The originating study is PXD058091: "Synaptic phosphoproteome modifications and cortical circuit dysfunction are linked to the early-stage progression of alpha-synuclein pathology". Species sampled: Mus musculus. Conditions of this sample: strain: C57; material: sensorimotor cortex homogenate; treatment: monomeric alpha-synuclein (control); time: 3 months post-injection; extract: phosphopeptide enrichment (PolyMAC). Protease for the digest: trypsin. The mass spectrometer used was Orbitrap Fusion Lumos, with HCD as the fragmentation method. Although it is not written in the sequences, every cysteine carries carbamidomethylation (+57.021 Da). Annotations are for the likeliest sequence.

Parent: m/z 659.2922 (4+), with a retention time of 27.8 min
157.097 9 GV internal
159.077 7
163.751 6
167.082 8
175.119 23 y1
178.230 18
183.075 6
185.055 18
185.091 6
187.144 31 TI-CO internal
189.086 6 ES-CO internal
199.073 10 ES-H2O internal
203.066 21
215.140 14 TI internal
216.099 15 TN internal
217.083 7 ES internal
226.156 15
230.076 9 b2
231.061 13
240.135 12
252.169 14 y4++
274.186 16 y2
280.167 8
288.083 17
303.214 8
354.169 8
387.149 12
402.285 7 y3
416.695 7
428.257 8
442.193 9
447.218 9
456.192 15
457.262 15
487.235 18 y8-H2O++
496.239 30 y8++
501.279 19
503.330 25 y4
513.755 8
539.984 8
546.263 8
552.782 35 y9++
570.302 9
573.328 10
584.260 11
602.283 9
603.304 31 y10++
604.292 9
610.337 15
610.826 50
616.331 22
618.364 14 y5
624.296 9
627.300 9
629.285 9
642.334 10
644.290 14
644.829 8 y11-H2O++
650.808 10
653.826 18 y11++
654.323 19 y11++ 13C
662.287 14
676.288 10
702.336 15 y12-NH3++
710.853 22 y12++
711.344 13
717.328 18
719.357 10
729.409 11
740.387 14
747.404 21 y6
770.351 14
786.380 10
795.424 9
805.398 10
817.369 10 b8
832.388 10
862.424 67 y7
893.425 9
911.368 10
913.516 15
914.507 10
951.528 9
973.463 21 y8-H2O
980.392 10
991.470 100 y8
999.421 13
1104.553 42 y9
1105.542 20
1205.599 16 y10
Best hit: NDGVKESSES[Phospho]TNTTIEDEDTKVR
Probability correct: 55%
Also possible: NDGVKESS[Phospho]ESTNTTIEDEDTKVR - 15%; NDGVKES[Phospho]SESTNTTIEDEDTKVR - 15%; NDGVKESSEST[Phospho]NTTIEDEDTKVR - 10%
Same sequence; the site is what is uncertain.
Protein: Calcium/calmodulin-dependent protein kinase type II subunit alpha (Camk2a, P11798); Protein positions: 324-346